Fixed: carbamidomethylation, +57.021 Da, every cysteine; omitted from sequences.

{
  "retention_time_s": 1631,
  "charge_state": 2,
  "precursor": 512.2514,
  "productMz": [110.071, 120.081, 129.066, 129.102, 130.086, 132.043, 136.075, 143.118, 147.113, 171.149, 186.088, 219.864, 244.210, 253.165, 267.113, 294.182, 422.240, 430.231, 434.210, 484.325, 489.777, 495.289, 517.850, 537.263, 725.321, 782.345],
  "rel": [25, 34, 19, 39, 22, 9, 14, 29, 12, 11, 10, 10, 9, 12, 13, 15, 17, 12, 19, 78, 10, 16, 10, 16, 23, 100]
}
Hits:
- AGLGGMDQFK, probability 99%
Mods: none | Mass error: +2.7 ppm | Share of listed intensity explained: 47% | Neutral mass: 1022.488 Da | Cleavage: one end was not made by the enzyme | Order not fixed by the main ion series: A1-G2, G4-M6
Fragment annotation: {"120.081": "F immonium", "129.066": "b2", "129.102": "y1-H2O", "130.086": "y1-NH3", "147.113": "y1", "294.182": "y2", "422.240": "y3", "537.263": "y4", "782.345": "y7"}

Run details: The sample: organism: Plasmodium falciparum. Digestion: trypsin. Fragmented by HCD.